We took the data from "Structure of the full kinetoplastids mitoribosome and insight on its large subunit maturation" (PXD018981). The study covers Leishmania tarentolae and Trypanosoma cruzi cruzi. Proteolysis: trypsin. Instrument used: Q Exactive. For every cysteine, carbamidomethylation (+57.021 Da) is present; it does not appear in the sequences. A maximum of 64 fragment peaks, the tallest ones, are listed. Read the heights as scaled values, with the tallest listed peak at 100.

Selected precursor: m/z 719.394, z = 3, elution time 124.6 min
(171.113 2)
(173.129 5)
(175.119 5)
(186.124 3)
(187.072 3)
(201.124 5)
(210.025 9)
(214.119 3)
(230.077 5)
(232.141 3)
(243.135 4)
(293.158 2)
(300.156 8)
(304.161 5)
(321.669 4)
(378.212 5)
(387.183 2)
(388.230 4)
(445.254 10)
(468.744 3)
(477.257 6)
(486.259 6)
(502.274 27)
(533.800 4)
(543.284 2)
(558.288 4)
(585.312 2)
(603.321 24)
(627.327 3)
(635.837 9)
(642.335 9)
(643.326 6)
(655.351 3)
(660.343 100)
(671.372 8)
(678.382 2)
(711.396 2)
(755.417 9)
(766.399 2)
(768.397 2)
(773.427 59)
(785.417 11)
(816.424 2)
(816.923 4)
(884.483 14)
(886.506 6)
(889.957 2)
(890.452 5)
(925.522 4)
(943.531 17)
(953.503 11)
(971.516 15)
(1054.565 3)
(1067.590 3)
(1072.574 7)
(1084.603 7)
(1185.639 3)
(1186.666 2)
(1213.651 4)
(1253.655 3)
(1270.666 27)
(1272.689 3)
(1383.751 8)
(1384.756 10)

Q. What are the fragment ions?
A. 175.119 [y1 +R] | 232.141 [y2 +G] | 388.230 [y4 +GV] | 445.254 [y5 +G] | 502.274 [y6 +G] | 603.321 [y7 +T] | 660.343 [y8 +G] | 773.427 [y9 +I] | 886.506 [y10 +I] | 943.531 [y11 +G] | 1072.574 [y12 +E] | 1272.689 [y14 +SL] | 558.288 [b5] | 671.372 [b6 +L] | 785.417 [b7 +N] | 884.483 [b8 +V] | 971.516 [b9 +S] | 486.259 [b9++] | 1084.603 [b10 +L] | 1213.651 [b11 +E] | 1270.666 [b12 +G] | 635.837 [b12++] | 1383.751 [b13 +I] | 585.312 [y7-H2O] | 293.158 [y7-H2O++] | 642.335 [y8-H2O] | 321.669 [y8-H2O++] | 755.417 [y9-H2O] | 378.212 [y9-H2O++] | 925.522 [y11-H2O] | 1054.565 [y12-H2O] | 768.397 [b7-NH3] | 953.503 [b9-H2O] | 477.257 [b9-H2O++] | 533.800 [b10-H2O++] | 627.327 [b12-NH3++] | 171.113 [int GI] | 173.129 [int SL-CO] | 186.124 [int NV-CO] | 187.072 [int EG] | 201.124 [int SL] | 214.119 [int NV] | 243.135 [int EL] | 300.156 [int LEG] | 1384.756 [b13 isotope]

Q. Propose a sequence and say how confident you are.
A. KTAQELNVSLEGIIGTGGGVGR
Conf.: 99%
Lower-ranked matches: -

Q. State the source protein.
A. dihydrolipoyllysine-residue acetyltransferase (ECC02_005820, A0A7J6Y4U5, Trypanosoma cruzi), residues 159 to 180 (not unique: other genes encoding it, 3).

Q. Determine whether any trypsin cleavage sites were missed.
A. After K1; 1 in total.

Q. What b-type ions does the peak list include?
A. b5, b6, b7, b8, b9, b10, b11, b12 and b13.